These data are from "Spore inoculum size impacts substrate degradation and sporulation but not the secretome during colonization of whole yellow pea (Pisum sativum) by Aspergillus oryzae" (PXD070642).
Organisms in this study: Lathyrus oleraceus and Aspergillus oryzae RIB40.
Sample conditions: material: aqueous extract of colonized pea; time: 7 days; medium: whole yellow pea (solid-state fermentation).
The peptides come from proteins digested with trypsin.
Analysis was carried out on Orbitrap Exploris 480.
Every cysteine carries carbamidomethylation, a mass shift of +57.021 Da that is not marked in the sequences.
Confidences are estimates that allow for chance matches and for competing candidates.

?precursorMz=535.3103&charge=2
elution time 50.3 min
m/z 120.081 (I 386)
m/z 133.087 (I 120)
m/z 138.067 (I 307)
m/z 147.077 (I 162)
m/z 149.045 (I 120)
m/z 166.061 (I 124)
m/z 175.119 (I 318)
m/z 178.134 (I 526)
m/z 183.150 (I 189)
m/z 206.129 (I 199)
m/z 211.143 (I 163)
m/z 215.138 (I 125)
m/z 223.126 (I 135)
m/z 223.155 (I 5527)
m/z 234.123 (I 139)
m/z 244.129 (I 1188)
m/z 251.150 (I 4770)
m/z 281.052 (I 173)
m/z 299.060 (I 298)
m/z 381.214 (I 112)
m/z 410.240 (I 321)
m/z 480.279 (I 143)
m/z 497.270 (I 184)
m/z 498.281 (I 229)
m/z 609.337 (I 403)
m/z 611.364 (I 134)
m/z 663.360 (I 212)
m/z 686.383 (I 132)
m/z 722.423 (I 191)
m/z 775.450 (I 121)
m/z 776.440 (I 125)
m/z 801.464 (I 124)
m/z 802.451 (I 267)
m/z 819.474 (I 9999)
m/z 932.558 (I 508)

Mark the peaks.
y1 (175.119), y5 (609.337), y6 (722.423), y7 (819.474), y7^2+ (410.240), y8 (932.558), b2 (251.150), y7-H2O (801.464), y7-NH3 (802.451), a2 (223.155), int LP-CO (183.150), int LP (211.143), int IT (215.138), immonium F (120.081)

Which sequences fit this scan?
HLPITSVFR
Reliability: secure, 99%

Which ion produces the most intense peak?
The annotation at m/z 819.474 is y7, which stands for the last 7 residues (PITSVFR), charge 1+.

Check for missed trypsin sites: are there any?
None.

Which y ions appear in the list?
y1, y5, y6, y7 and y8.

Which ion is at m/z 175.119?
The signal at m/z 175.119 is annotated y1: the last residue (R), charge 1+.